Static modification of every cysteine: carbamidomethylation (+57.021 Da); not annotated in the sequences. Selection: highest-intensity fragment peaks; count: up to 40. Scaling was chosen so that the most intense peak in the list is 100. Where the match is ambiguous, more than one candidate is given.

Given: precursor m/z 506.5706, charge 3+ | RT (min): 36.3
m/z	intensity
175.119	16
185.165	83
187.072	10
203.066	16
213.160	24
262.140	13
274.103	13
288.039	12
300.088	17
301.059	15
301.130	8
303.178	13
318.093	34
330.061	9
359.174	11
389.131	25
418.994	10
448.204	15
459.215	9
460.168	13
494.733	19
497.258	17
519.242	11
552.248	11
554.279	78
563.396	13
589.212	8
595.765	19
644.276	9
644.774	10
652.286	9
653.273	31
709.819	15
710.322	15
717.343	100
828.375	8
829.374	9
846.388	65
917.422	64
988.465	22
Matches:
1) VLDSDAAEYGGHQR (prob. 99%)
Modified residues: none
Cleavages seen: 12 of 13
Protein's organism: Homo sapiens
Measured neutral mass: 1516.690 Da
Residues the ladder does not order: G11-H12
Matched peaks: 717.343 (y6); 185.165 (a2); 554.279 (y5); 846.388 (y7); 917.422 (y8); 318.093 (internal DSD); 653.273 (y12++); 389.131 (internal DSDA); 213.160 (b2); 988.465 (y9); 595.765 (y11++); 494.733 (y9++); 497.258 (y4); 203.066 (internal DS); 175.119 (y1); 710.322 (y13++ 13C); 709.819 (y13++); 303.178 (y2); 274.103 (internal SDA); 552.248 (y10++); 359.174 (y6++); 187.072 (internal DA); 644.774 (y12-H2O++ 13C); 459.215 (y8++); 644.276 (y12-H2O++); 828.375 (y7-H2O)

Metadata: Sample organism: Homo sapiens. Conditions of this sample: strain: NB4; material: cells; medium: RPMI-1640; method: label-free nanoLC-MS/MS, Q Exactive, Top10 HCD. Fragmented by HCD.